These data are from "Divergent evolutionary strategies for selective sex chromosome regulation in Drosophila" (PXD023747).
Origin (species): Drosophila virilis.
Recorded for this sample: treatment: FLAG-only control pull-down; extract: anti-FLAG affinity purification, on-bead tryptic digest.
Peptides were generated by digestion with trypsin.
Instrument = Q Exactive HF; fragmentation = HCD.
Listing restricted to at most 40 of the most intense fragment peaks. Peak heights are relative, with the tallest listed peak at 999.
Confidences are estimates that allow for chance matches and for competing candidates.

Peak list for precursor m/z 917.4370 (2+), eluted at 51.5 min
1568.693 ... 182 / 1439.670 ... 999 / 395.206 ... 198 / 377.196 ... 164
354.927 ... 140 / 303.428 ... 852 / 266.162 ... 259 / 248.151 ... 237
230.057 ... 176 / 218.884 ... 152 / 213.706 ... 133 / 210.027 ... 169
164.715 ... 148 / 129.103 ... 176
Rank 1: HKEPNTFWVDNYQR, possible
Observed mass: 1832.859 Da
Ion assignments:
b2-H2O 248.151
b2 266.162
b3-H2O 377.196
b3 395.206
y11 1439.670
y12 1568.693